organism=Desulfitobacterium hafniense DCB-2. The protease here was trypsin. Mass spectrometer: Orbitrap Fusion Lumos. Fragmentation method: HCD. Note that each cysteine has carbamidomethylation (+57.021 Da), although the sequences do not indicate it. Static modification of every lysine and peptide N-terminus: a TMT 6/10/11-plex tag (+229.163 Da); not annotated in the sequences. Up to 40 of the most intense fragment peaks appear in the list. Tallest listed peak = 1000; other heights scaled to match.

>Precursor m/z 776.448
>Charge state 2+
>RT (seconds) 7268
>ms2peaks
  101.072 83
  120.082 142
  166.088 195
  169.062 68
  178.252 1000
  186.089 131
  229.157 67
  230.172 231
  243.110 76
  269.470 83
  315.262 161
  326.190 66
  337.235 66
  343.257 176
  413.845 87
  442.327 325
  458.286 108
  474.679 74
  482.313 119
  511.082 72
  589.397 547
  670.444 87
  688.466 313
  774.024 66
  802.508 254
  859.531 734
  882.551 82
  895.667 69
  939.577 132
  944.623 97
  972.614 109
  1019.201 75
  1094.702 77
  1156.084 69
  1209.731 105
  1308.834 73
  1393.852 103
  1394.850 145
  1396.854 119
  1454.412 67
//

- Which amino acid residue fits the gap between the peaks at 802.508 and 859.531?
  Subtraction gives 57.023, which matches the residue mass of glycine (G) (57.021).

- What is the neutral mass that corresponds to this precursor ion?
  The expression (m/z − 1.00728) × 2 evaluates to 1550.881 Da.

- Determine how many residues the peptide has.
  Peptide length = 13 residues.

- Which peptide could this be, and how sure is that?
  IVFVNGITGQGAF
Est. probability: 99%

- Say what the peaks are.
  101.072: imm Q, 120.082: imm F, 166.088: y1, 186.089: int GQ, 230.172: cleaved tag, 243.110: int GQG, 315.262: a1, 343.257: b1, 442.327: b2, 589.397: b3, 688.466: b4, 802.508: b5, 859.531: b6, 944.623: a7, 972.614: b7